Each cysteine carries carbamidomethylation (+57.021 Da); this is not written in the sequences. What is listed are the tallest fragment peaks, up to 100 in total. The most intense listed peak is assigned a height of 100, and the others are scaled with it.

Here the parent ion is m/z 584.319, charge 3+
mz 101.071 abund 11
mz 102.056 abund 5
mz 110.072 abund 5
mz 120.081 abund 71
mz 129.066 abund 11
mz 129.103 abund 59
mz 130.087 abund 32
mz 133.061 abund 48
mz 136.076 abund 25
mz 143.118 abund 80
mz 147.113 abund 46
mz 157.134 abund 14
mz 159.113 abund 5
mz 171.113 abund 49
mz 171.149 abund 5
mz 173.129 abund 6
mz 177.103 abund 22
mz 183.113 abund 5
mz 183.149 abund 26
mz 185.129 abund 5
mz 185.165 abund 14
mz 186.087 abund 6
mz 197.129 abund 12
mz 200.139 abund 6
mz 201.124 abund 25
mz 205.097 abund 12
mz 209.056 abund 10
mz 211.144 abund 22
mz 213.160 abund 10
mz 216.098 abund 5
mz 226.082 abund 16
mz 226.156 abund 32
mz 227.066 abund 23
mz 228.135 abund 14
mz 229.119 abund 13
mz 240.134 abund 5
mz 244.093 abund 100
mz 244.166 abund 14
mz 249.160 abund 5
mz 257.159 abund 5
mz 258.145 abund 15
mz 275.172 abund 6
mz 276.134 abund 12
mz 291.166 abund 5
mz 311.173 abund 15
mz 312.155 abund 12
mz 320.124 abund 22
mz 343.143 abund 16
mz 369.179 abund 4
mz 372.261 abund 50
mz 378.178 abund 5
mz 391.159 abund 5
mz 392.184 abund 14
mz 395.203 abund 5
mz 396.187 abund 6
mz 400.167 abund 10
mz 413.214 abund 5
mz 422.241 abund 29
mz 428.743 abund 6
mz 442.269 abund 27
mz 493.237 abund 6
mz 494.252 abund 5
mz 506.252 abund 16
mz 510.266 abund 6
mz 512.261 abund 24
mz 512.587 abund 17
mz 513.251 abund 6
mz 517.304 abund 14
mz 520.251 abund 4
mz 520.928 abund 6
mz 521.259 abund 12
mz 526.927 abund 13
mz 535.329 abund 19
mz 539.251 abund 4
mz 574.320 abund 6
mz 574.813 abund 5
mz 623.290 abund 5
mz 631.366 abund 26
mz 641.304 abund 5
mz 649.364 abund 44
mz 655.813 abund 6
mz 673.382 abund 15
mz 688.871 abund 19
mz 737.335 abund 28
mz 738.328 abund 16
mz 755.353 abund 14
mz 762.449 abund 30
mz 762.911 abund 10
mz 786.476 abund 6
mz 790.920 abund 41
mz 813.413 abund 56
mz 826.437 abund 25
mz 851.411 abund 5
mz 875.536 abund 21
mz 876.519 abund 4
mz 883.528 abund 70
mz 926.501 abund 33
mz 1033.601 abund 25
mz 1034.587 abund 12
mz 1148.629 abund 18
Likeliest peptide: VAGFDLDGTLITTRSGK
P(correct): 0.99
Alternatives: none found
Calculated mass: 1749.9261 Da; Intensity explained: 36%; Backbone bonds with an ion: 12 of 16; Source protein: Bifunctional polynucleotide phosphatase/kinase (PNKP, Q96T60); Location: 167-183; Protein's organism: Homo sapiens; Residues whose order the peaks leave open: G8-T9, T12-R14, S15-G16
Marked peaks: 147.11 (y1); 291.17 (y3); 649.36 (y6); 762.45 (y7); 875.54 (y8); 1033.60 (y10); 517.30 (y10++); 1148.63 (y11); 574.81 (y11++); 631.37 (y12++); 688.87 (y13++); 790.92 (y15++); 826.44 (y16++); 171.11 (b2); 228.14 (b3); 129.10 (y1-H2O); 130.09 (y1-NH3); 143.12 (a2); 200.14 (a3); 276.13 (int. AGF); 320.12 (int. GFD); 391.16 (int. AGFD); 120.08 (immonium F)

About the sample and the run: The sample was sourced from Homo sapiens. The sample: method: Q Exactive, LC-MS/MS. Digestion of the proteins employed trypsin. These are HCD spectra.